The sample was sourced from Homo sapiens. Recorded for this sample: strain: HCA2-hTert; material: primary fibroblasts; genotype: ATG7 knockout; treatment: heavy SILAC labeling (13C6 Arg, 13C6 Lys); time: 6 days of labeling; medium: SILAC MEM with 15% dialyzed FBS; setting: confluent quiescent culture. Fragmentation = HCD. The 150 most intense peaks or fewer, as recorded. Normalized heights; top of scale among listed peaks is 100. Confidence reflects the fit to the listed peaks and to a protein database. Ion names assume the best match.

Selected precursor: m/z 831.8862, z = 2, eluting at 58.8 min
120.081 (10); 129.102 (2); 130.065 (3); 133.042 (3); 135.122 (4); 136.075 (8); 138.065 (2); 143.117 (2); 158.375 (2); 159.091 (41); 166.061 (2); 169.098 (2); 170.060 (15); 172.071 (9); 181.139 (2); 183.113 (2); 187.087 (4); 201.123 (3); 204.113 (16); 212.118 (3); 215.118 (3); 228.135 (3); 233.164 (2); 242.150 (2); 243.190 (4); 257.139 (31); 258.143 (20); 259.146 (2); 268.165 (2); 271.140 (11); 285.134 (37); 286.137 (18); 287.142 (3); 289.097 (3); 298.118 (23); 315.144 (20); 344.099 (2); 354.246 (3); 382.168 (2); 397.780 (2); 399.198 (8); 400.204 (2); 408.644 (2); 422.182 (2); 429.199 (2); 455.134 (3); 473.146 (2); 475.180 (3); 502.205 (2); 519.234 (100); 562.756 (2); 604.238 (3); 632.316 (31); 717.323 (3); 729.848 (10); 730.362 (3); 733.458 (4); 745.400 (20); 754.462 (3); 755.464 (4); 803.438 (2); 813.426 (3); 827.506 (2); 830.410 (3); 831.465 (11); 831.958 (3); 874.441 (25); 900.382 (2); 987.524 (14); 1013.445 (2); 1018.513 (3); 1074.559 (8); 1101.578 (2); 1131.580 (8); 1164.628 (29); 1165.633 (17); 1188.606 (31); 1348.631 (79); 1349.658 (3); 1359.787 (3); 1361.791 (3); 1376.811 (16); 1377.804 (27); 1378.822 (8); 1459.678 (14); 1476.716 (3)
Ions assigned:
422.18,y(3) +C[+57.0215]SR
519.23,y(4) +P
632.32,y(5) +I
745.40,y(6) +I
874.44,y(7) +E
987.52,y(8) +L
1074.56,y(9) +S
1131.58,y(10) +G
1188.61,y(11) +G
1348.63,y(12) +C[+57.0215]
315.14,b(2) +WQ
475.18,b(3) +C[+57.0215]
502.21,y(4)-NH3
1459.68,y(13)-NH3
729.85,y(13)-H2O++
298.12,b(2)-NH3
1013.45,b(9)-H2O
183.11,internal SL-H2O
201.12,internal SL
258.14,internal GSL
289.10,internal QC[+57.0215]
133.04,imm(C(cam))
159.09,imm(W)
259.15,internal GSL isotope
Proposed peptide: WQC[+57.0215]GGSLEIIPC[+57.0215]SR (high)
Mods: carbamidomethylation on C3 and carbamidomethylation on C12
Elemental formula: C70H111N21O22S2
Calculated mass: 1661.7654 Da
Precursor error: -4.5 ppm
Cleavages seen: 10 of 13
Source protein: Polypeptide N-acetylgalactosaminyltransferase 2 (GALNT2, Q10471)
Species: Homo sapiens
Observed mass: 1661.758 Da
Order taken from the database: W1-Q2, C12-R14